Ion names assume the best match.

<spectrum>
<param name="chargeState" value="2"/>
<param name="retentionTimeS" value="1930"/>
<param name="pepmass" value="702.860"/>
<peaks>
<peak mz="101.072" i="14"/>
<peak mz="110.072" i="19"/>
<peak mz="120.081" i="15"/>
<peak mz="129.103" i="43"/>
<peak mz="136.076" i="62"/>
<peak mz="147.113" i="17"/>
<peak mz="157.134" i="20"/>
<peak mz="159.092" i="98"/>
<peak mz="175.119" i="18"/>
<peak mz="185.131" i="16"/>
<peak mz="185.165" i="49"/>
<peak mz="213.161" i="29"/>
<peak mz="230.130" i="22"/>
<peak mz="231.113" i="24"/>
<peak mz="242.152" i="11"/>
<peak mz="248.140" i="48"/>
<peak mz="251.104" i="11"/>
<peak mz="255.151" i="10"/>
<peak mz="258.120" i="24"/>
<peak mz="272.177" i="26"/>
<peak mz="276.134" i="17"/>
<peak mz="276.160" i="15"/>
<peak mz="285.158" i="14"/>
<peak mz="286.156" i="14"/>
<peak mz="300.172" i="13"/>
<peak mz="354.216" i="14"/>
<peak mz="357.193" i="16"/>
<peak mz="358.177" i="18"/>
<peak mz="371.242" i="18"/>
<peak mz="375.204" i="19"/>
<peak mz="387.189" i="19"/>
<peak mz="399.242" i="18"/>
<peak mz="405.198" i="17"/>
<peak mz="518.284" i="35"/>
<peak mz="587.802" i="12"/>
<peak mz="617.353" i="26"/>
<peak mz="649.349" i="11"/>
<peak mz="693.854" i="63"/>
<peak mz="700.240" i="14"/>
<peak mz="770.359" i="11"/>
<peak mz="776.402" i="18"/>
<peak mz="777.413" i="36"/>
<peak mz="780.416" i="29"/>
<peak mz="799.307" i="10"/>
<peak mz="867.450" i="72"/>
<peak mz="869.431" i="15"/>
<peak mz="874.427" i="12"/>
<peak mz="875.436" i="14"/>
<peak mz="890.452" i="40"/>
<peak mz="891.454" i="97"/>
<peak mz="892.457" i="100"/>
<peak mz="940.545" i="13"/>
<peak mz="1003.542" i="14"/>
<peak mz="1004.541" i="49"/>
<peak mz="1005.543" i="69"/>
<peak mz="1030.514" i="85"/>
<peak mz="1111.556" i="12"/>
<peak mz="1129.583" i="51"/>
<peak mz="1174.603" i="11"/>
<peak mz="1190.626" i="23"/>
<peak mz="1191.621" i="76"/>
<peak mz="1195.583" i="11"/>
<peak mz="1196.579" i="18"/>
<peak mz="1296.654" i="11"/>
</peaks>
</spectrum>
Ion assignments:
101.07 → a1
120.08 → imm. F
129.10 → y1-H2O
136.08 → imm. Y
147.11 → y1
248.14 → a2
276.13 → b2
300.17 → y5-H2O++
357.19 → b3-H2O
358.18 → b3-NH3
375.20 → b3
387.19 → y3-H2O
405.20 → y3
518.28 → y4
617.35 → y5
693.85 → precursor-H2O++
770.36 → b6-H2O
780.42 → y6
867.45 → y7
869.43 → b7-H2O
1030.51 → y8
1111.56 → b9-H2O
1129.58 → y9
Candidate peptides: {"QFVYSYVLEEK": "very high, 99%"}
Formula: C67H97N13O20 | Calculated mass: 1403.6973 Da | Bonds covered: 8 of 10 | Protein: Uncharacterized protein YPO0396 (SAMN02745219_02383, A0A1M6INZ1) | Position in protein: 204-214 | Precursor neutral mass: 1403.705 Da | Order not shown by the fragments: Q1-F2

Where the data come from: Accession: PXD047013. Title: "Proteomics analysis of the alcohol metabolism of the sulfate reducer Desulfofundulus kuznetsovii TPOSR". The sample was obtained from Desulfofundulus sp. TPOSR. Experimental condition: strain: TPOSR (DSM 110707); genome: GCF_011393055.1; material: cells; treatment: lactate (20 mM) as electron donor; time: mid-exponential phase. Enzyme used for proteolysis: trypsin. Setup: Orbitrap Exploris 480, HCD.